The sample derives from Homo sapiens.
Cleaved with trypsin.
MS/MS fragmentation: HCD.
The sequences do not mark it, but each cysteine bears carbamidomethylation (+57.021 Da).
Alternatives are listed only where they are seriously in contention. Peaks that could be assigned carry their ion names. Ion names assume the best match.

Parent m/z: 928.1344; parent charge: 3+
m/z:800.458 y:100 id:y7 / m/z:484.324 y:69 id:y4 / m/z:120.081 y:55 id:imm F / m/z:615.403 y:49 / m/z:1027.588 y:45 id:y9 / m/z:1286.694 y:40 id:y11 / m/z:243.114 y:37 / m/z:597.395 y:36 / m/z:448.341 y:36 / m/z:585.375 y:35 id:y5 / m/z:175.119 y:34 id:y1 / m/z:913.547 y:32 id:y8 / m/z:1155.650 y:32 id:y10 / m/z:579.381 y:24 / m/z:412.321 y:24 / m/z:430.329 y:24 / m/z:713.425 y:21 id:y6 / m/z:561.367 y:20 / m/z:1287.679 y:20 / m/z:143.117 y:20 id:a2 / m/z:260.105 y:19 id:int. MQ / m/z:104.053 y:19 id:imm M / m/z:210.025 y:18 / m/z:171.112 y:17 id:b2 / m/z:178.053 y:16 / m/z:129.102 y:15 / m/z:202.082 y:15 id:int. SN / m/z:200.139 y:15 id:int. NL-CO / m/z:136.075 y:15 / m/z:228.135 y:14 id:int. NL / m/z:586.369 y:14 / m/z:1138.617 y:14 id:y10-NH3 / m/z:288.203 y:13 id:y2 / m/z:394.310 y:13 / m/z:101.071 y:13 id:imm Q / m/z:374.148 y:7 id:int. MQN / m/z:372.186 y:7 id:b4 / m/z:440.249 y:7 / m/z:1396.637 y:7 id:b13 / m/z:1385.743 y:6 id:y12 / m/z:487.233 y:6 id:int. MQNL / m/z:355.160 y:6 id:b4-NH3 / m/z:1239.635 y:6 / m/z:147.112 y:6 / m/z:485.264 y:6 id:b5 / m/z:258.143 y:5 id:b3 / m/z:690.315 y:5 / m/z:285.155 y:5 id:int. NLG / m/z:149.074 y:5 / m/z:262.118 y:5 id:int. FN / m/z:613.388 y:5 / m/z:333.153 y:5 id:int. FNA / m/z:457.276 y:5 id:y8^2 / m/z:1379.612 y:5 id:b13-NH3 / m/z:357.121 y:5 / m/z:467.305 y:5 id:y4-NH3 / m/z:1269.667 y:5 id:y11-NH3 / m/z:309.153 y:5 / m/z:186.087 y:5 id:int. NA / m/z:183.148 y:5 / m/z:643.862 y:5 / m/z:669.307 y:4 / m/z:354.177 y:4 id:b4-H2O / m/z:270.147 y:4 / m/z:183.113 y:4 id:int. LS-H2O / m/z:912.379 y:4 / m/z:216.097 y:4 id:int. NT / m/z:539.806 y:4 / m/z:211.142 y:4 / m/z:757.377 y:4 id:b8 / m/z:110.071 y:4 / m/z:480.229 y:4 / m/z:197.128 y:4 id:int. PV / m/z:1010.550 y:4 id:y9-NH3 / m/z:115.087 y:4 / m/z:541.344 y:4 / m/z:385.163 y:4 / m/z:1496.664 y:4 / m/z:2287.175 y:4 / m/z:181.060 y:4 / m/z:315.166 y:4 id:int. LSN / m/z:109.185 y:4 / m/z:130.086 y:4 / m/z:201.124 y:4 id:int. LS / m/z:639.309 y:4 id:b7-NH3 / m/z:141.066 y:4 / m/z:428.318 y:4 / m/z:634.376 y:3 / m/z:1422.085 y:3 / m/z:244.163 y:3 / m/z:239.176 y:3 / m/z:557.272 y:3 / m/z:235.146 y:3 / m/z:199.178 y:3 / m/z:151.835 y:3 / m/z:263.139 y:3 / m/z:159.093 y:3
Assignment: GLSNLGNTCFFNAVMQNLSQTPVLR via the M+1 peak
Confidence in the match: probable, 90%
Modifications: only the fixed ones | Formula: C120H193N35O37S2 | Theoretical neutral mass: 2780.3738 Da | Share of listed intensity explained: 59% | Cleavages seen: 16 of 24 | Protein match: Ubiquitin carboxyl-terminal hydrolase 16 (USP16, Q9Y5T5) | Location: 197-221 | Order taken from the database: G1-L2, G6-T8, C9-A13, P22-V23